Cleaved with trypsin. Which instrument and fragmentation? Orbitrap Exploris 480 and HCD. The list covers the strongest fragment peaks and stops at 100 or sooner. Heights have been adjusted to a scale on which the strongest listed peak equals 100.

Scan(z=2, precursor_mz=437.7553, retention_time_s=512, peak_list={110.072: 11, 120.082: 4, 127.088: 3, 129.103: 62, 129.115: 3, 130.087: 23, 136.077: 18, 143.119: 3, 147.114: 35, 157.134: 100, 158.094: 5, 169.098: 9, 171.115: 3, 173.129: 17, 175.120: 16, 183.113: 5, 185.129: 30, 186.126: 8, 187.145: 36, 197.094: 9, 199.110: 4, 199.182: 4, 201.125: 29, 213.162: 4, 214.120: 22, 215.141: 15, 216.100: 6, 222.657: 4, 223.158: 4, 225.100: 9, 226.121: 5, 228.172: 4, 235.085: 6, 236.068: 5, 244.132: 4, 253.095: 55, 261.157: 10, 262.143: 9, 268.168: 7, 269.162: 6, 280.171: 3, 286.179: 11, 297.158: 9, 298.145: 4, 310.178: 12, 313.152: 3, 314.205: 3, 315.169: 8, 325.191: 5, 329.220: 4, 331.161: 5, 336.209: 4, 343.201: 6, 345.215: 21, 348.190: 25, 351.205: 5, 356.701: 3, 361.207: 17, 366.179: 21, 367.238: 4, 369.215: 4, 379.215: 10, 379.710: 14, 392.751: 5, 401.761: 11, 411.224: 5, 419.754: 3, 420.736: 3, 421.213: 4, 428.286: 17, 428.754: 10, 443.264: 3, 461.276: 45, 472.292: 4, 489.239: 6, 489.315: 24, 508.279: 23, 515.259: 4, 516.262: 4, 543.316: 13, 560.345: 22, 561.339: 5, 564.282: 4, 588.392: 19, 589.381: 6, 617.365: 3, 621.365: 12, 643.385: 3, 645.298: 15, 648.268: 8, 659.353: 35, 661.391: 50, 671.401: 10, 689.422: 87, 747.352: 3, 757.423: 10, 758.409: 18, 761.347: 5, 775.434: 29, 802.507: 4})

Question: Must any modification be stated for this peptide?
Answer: No reportable modification.

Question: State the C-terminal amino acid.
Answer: The residue is lysine (K).

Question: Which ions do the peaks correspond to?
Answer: [(147.11, "y1 +K"), (261.16, "y2 +N"), (348.19, "y3 +S"), (461.28, "y4 +L"), (560.35, "y5 +V"), (661.39, "y6 +T"), (775.43, "y7 +N"), (214.12, "b2 +VN"), (315.17, "b3 +T"), (129.10, "y1-H2O"), (130.09, "y1-NH3"), (244.13, "y2-NH3"), (331.16, "y3-NH3"), (443.26, "y4-H2O"), (543.32, "y5-NH3"), (643.39, "y6-H2O"), (757.42, "y7-H2O"), (758.41, "y7-NH3"), (379.22, "y7-H2O^2+"), (379.71, "y7-NH3^2+"), (197.09, "b2-NH3"), (297.16, "b3-H2O"), (298.15, "b3-NH3"), (186.13, "a2"), (428.75, "prec-H2O^2+")]

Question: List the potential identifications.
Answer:
1. VNTVLSNK, probability 99%
Likely co-fragmented peptide: DHIPTYK (2+), giving b2 253.10, y2 310.18, b3 366.18, y3 411.22, y4 508.28, b5 564.28, y5 621.37